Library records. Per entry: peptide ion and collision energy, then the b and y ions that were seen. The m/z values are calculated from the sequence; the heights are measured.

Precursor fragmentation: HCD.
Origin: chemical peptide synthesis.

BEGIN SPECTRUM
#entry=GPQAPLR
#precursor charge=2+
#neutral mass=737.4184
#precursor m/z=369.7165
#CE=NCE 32
m/z=155.08 intensity=45 ion=b2+
m/z=175.12 intensity=72 ion=y1+
m/z=283.14 intensity=12 ion=b3+
m/z=288.20 intensity=5 ion=y2+
m/z=341.21 intensity=8 ion=y6++
m/z=354.18 intensity=2 ion=b4+
m/z=385.26 intensity=69 ion=y3+
m/z=456.29 intensity=100 ion=y4+
m/z=584.35 intensity=81 ion=y5+
END SPECTRUM

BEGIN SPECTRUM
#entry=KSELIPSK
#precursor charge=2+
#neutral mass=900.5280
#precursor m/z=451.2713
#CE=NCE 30
m/z=147.11 intensity=21 ion=y1+
m/z=216.13 intensity=9 ion=b2+
m/z=234.14 intensity=17 ion=y2+
m/z=331.20 intensity=100 ion=y3+
m/z=345.18 intensity=2 ion=b3+
m/z=444.28 intensity=7 ion=y4+
m/z=458.26 intensity=5 ion=b4+
m/z=557.37 intensity=5 ion=y5+
m/z=571.34 intensity=22 ion=b5+
m/z=668.40 intensity=4 ion=b6+
m/z=686.41 intensity=11 ion=y6+
m/z=755.43 intensity=10 ion=b7+
m/z=773.44 intensity=39 ion=y7+
END SPECTRUM

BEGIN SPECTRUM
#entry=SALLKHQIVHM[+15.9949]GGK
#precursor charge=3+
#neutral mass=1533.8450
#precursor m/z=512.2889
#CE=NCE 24
m/z=131.08 intensity=15 ion=y3++
m/z=159.08 intensity=15 ion=b2+
m/z=272.16 intensity=15 ion=b3+
m/z=389.73 intensity=15 ion=b7++
m/z=446.27 intensity=15 ion=b8++
m/z=495.81 intensity=8 ion=b9++
m/z=511.76 intensity=100 ion=y9++
m/z=545.25 intensity=15 ion=y5+
m/z=575.81 intensity=23 ion=y10++
m/z=632.35 intensity=38 ion=y11++
m/z=644.32 intensity=15 ion=y6+
m/z=688.90 intensity=54 ion=y12++
END SPECTRUM

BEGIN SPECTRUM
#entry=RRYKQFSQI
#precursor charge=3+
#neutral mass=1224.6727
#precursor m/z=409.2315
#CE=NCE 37
m/z=132.10 intensity=98 ion=y1+
m/z=157.11 intensity=21 ion=b2++
m/z=238.64 intensity=7 ion=b3++
m/z=302.69 intensity=72 ion=b4++
m/z=313.21 intensity=10 ion=b2+
m/z=366.72 intensity=100 ion=b5++
m/z=440.25 intensity=45 ion=b6++
m/z=476.27 intensity=46 ion=b3+
m/z=483.77 intensity=52 ion=b7++
m/z=547.80 intensity=46 ion=b8++
m/z=604.37 intensity=21 ion=b4+
m/z=732.43 intensity=20 ion=b5+
m/z=879.49 intensity=10 ion=b6+
END SPECTRUM

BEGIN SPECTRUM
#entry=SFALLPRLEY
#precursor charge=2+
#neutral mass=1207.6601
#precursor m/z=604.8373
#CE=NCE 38
m/z=182.08 intensity=5 ion=y1+
m/z=235.11 intensity=100 ion=b2+
m/z=306.14 intensity=86 ion=b3+
m/z=339.18 intensity=2 ion=y5++
m/z=419.23 intensity=8 ion=b4+
m/z=514.30 intensity=10 ion=b9++
m/z=580.31 intensity=3 ion=y4+
m/z=677.36 intensity=70 ion=y5+
m/z=790.45 intensity=30 ion=y6+
m/z=903.53 intensity=24 ion=y7+
m/z=974.57 intensity=37 ion=y8+
END SPECTRUM

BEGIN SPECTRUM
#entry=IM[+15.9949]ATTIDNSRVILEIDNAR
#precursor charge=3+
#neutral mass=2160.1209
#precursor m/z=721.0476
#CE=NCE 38
m/z=175.12 intensity=61 ion=y1+
m/z=238.12 intensity=7 ion=y4++
m/z=246.16 intensity=7 ion=y2+
m/z=261.13 intensity=41 ion=b2+
m/z=332.16 intensity=12 ion=b3+
m/z=360.20 intensity=80 ion=y3+
m/z=433.21 intensity=17 ion=b4+
m/z=475.23 intensity=10 ion=y4+
m/z=588.31 intensity=24 ion=y5+
m/z=643.36 intensity=7 ion=y11++
m/z=700.39 intensity=76 ion=y12++
m/z=717.35 intensity=15 ion=y6+
m/z=757.90 intensity=22 ion=y13++
m/z=814.44 intensity=22 ion=y14++
m/z=830.44 intensity=24 ion=y7+
m/z=864.97 intensity=41 ion=y15++
m/z=915.49 intensity=44 ion=y16++
m/z=943.52 intensity=22 ion=y8+
m/z=951.01 intensity=100 ion=y17++
m/z=1042.59 intensity=17 ion=y9+
END SPECTRUM

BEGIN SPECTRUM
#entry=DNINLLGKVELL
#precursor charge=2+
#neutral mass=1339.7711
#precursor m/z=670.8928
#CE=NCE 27
m/z=132.10 intensity=44 ion=y1+
m/z=230.08 intensity=100 ion=b2+
m/z=245.19 intensity=60 ion=y2+
m/z=343.16 intensity=28 ion=b3+
m/z=374.23 intensity=7 ion=y3+
m/z=434.75 intensity=5 ion=b8++
m/z=457.20 intensity=18 ion=b4+
m/z=473.30 intensity=3 ion=y4+
m/z=484.28 intensity=6 ion=b9++
m/z=548.80 intensity=32 ion=b10++
m/z=556.36 intensity=5 ion=y10++
m/z=570.29 intensity=38 ion=b5+
m/z=601.39 intensity=9 ion=y5+
m/z=605.35 intensity=17 ion=b11++
m/z=658.41 intensity=79 ion=y6+
m/z=683.37 intensity=25 ion=b6+
m/z=740.39 intensity=6 ion=b7+
m/z=771.50 intensity=67 ion=y7+
m/z=868.49 intensity=10 ion=b8+
m/z=884.58 intensity=26 ion=y8+
m/z=967.56 intensity=20 ion=b9+
m/z=998.62 intensity=54 ion=y9+
m/z=1096.60 intensity=61 ion=b10+
m/z=1111.71 intensity=7 ion=y10+
m/z=1209.68 intensity=12 ion=b11+
END SPECTRUM

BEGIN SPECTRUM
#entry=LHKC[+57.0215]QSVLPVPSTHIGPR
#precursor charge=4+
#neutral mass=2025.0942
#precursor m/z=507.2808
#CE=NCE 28
m/z=251.15 intensity=9 ion=b2+
m/z=290.17 intensity=4 ion=y5++
m/z=329.19 intensity=9 ion=y3+
m/z=334.17 intensity=1 ion=b5++
m/z=340.70 intensity=2 ion=y6++
m/z=354.20 intensity=10 ion=y10+++
m/z=377.69 intensity=4 ion=b6++
m/z=384.21 intensity=1 ion=y7++
m/z=391.90 intensity=4 ion=y11+++
m/z=427.22 intensity=15 ion=b7++
m/z=432.74 intensity=100 ion=y8++
m/z=442.28 intensity=8 ion=y4+
m/z=482.27 intensity=7 ion=y9++
m/z=483.76 intensity=20 ion=b8++
m/z=530.80 intensity=32 ion=y10++
m/z=532.29 intensity=3 ion=b9++
m/z=579.34 intensity=4 ion=y5+
m/z=581.82 intensity=4 ion=b10++
m/z=587.34 intensity=20 ion=y11++
m/z=592.66 intensity=3 ion=y16+++
m/z=638.34 intensity=2 ion=y17+++
m/z=667.33 intensity=3 ion=b5+
m/z=680.38 intensity=4 ion=y6+
m/z=754.37 intensity=2 ion=b6+
m/z=767.42 intensity=5 ion=y7+
m/z=853.43 intensity=8 ion=b7+
m/z=864.47 intensity=59 ion=y8+
m/z=963.54 intensity=2 ion=y9+
m/z=966.52 intensity=4 ion=b8+
m/z=1060.59 intensity=2 ion=y10+
END SPECTRUM